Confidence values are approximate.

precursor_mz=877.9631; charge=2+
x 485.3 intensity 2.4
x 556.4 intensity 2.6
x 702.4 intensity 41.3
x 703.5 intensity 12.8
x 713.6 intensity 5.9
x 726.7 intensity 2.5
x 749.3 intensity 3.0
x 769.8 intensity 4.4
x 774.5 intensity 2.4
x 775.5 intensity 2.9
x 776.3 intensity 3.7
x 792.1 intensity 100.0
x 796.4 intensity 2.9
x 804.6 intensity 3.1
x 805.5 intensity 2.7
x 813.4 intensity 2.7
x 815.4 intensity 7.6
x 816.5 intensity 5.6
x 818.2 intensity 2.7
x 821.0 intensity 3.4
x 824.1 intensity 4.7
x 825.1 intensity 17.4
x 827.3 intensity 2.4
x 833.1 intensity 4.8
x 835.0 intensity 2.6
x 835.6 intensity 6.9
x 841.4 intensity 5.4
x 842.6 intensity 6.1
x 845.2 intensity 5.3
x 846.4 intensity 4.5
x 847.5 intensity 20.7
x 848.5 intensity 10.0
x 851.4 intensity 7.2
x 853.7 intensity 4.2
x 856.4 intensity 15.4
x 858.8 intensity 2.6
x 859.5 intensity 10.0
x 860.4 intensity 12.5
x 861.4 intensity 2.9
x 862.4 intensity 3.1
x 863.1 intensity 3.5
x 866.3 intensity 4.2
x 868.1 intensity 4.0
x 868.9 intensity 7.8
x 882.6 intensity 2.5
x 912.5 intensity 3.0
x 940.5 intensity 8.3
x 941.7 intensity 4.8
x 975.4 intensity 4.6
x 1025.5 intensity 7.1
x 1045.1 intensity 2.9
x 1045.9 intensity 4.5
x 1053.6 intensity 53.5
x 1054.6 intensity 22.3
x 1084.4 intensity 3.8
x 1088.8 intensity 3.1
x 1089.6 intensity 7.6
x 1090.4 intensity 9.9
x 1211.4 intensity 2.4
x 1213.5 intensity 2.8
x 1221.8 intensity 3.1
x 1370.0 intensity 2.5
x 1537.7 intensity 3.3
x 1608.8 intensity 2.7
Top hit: [Carbamidomethyl]-DGRGAAQNIIPASTGAAK 60% / D[Carbamidomethyl]GRGAAQNIIPASTGAAK 15% / something unlisted 25%
Localization is not certain.
Observed mass: 1753.912 Da
Peak assignments (best match): 792.1 [y17²⁺] | 1053.6 [b10] | 702.4 [y8] | 1054.6 [b10 iso1] | 703.5 [y8 iso1] | 940.5 [b9] | 868.9 [parent-H2O²⁺] | 815.4 [y9] | 1537.7 [b16] | 1221.8 [b12] | 912.5 [a9] | 1608.8 [b17] | 827.3 [b8]

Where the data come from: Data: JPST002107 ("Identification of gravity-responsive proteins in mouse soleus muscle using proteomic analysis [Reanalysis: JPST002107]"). The biological source of the sample is Mus musculus. Digest: trypsin. Mass spectrometer LTQ Orbitrap Elite, fragmentation CID. Fragment tolerance: 0.5 m/z.